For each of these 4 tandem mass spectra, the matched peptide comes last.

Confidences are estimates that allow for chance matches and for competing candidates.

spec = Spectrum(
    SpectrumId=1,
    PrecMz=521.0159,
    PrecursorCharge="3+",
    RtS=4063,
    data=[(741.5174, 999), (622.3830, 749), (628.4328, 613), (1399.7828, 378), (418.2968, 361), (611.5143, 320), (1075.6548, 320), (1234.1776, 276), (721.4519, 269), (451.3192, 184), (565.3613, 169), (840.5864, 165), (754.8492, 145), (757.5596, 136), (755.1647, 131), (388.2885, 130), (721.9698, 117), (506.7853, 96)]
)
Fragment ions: y1 +K(+304.21) = 451.3192; y2 +N = 565.3613; y3 +G = 622.3830; y4 +V = 721.4519; b1 +(+304.21)-I = 418.2968; b3 +PL = 628.4328; b4 +L = 741.5174; b5 +V = 840.5864
What it could be:
* (+304.21)-IPLLVVGNK(+304.21) 0.99
Mass error: -0.1 ppm; Explained intensity: 63%; Bonds covered: 7 of 8; From protein: Ras-related protein Ral-B (RALB, P11234); Position in protein: 121-129; Measured neutral mass: 1560.026 Da

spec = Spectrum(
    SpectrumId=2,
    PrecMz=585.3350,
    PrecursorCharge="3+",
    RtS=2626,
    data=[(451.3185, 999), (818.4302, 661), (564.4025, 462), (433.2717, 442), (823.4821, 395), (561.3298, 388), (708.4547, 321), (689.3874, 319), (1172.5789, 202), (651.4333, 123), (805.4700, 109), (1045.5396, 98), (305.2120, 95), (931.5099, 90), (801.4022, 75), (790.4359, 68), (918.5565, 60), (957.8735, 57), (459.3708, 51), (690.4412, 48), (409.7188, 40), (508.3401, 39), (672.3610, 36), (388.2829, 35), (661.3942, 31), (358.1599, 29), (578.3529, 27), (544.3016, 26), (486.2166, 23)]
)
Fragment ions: y1 +K(+304.21) = 451.3185; y2 +L = 564.4025; y3 +S = 651.4333; y4 +G = 708.4547; y5 +D = 823.4821; b1 +(+304.21)-Q = 433.2717; b2 +Q = 561.3298; b3 +Q = 689.3874; b4 +E = 818.4302; b5 +L = 931.5099; y4-H2O = 690.4412; y5-H2O = 805.4700; y6-H2O = 918.5565; b2-NH3 = 544.3016; b3-NH3 = 672.3610; b4-NH3 = 801.4022; b8-H2O = 1172.5789; a3 = 661.3942; a4 = 790.4359; int(ELD) = 358.1599; int(QELD) = 486.2166; cleaved tag = 305.2120
What it could be:
* (+304.21)-QQQELDGSLK(+304.21) 0.99
Mass error: -2.0 ppm; Explained intensity: 93%; Bonds covered: 9 of 9; From protein: STE20-like serine/threonine-protein kinase (SLK, Q9H2G2); Position in protein: 967-976; Measured neutral mass: 1752.983 Da

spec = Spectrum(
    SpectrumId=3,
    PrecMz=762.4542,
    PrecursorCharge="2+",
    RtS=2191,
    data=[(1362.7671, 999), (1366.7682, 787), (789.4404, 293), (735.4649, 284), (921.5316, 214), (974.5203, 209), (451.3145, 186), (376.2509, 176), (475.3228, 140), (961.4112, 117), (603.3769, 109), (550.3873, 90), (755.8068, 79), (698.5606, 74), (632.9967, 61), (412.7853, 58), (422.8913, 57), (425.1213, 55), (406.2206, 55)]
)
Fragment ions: y1 +K(+304.21) = 451.3145; y2 +V = 550.3873; y4 +GQ = 735.4649; y6 +AD = 921.5316; b1 +(+304.21)-A = 376.2509; b2 +V = 475.3228; b3 +Q = 603.3769; b5 +AD = 789.4404; b7 +GQ = 974.5203
What it could be:
* (+304.21)-AVQADGQVK(+304.21) 0.90
Mass error: -1.7 ppm; Explained intensity: 42%; Bonds covered: 6 of 8; From protein: Programmed cell death 6-interacting protein (PDCD6IP, Q8WUM4); Position in protein: 502-510; Measured neutral mass: 1522.894 Da

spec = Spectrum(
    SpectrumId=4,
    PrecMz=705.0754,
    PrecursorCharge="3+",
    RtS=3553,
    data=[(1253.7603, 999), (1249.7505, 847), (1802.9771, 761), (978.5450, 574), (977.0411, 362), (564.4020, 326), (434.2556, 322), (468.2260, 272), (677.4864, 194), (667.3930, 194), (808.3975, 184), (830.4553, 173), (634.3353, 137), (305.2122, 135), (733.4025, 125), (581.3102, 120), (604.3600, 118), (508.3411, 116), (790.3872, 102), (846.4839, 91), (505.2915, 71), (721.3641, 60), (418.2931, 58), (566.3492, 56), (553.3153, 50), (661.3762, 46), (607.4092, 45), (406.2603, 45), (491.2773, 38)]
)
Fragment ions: y2 +LK(+304.21) = 564.4020; y3 +L = 677.4864; b1 +(+304.21)-E = 434.2556; b2 +A = 505.2915; b3 +E = 634.3353; b4 +S = 721.3641; b5 +S = 808.3975; b5-H2O = 790.3872; a1 = 406.2603; cleaved tag = 305.2122
What it could be:
* (+304.21)-EAESSPFVERLLK(+304.21) 0.95
Mass error: -1.5 ppm; Explained intensity: 24%; Bonds covered: 7 of 12; From protein: Endoplasmin (HSP90B1, P14625); Position in protein: 548-560; Measured neutral mass: 2112.204 Da

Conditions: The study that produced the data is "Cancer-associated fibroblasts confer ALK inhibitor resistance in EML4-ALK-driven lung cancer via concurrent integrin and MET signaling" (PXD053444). The specimen is from Homo sapiens. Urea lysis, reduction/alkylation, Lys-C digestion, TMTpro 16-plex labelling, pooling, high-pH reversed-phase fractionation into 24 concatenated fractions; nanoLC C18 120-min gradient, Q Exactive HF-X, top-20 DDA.